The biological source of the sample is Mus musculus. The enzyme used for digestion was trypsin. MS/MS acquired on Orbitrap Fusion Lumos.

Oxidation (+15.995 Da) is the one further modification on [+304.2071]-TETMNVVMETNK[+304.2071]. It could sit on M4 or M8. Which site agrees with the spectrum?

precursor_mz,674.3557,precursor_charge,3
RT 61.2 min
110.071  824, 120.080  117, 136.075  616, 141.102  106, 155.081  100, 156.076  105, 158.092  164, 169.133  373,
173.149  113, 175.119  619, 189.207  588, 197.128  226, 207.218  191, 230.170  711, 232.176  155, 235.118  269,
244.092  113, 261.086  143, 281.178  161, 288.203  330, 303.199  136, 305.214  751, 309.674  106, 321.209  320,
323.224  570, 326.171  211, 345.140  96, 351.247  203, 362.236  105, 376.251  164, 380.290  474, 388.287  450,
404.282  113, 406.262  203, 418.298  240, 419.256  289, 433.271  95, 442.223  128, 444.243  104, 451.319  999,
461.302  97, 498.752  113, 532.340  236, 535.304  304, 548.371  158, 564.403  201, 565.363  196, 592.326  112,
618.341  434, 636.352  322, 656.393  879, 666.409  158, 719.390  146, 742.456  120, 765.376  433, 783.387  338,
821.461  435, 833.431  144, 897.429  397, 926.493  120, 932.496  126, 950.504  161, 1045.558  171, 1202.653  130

The site is M4: [+304.2071]-TETM[+15.9949]NVVMETNK[+304.2071]. The site that agrees with b4 at 783.387, b5 at 897.429 and y5 at 926.493 is M4 and not M8.

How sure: 99%
Ion assignments:
* 305.214 = cleaved tag
* 345.140 = ETN internal
* 406.262 = b1
* 451.319 = y1
* 535.304 = b2
* 565.363 = y2
* 618.341 = b3-H2O
* 636.352 = b3
* 666.409 = y3
* 719.390 = b4-CH4SO
* 765.376 = b4-H2O
* 783.387 = b4
* 833.431 = b5-CH4SO
* 897.429 = b5
* 926.493 = y5
* 932.496 = b6-CH4SO